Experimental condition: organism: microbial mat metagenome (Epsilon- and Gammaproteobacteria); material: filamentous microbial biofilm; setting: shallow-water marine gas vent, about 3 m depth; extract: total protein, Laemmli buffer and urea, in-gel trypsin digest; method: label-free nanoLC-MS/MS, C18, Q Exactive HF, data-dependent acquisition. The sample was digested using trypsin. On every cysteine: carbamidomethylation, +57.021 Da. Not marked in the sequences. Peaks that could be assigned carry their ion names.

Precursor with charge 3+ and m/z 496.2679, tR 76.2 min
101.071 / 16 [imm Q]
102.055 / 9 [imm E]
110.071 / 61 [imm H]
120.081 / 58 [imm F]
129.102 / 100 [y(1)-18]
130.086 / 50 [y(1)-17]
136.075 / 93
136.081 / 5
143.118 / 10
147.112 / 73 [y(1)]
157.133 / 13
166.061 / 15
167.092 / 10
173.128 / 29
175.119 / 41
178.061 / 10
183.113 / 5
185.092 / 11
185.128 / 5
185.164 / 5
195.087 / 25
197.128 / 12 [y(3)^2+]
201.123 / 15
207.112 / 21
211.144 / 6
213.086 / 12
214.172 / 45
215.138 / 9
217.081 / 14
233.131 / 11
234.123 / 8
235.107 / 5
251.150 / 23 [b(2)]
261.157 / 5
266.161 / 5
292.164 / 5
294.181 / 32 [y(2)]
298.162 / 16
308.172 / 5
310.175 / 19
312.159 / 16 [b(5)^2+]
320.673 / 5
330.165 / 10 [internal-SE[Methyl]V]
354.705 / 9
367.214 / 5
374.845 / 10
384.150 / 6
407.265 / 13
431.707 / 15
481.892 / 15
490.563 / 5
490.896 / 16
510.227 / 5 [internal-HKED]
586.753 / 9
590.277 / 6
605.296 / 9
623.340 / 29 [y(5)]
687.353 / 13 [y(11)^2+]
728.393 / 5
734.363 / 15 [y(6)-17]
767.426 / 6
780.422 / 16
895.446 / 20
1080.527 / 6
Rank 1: IHKEDLQSE[Methyl]VFK, probability 45%